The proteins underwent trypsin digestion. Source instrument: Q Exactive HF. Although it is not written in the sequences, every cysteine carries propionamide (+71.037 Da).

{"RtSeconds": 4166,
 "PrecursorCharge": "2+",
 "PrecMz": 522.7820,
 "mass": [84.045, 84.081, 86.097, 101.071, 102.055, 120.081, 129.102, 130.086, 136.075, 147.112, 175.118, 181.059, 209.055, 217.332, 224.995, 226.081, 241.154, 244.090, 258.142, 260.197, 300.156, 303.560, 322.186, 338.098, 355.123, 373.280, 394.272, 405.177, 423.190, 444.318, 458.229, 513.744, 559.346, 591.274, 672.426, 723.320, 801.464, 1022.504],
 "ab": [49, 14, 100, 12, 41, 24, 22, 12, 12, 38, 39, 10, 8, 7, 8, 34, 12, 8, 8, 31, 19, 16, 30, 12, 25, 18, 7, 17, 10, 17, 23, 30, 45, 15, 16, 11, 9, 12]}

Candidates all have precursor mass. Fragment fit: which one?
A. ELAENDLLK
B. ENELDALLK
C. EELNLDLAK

Select B (ENELDALLK). Matching b and y ions: 3 for A, 8 for B and 2 for C.

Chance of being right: 99%
Fragment annotation:
| m/z | ion |
|---|---|
| 147.112 | y1 |
| 260.197 | y2 |
| 373.280 | y3 |
| 444.318 | y4 |
| 559.346 | y5 |
| 672.426 | y6 |
| 801.464 | y7 |
| 244.090 | b2 |
| 129.102 | y1-H2O |
| 130.086 | y1-NH3 |
| 226.081 | b2-H2O |
| 355.123 | b3-H2O |
| 102.055 | a1 |
| 300.156 | int(LDA) |
| 84.045 | immonium E-H2O |
| 84.081 | immonium K-NH3 |
| 86.097 | immonium L/I |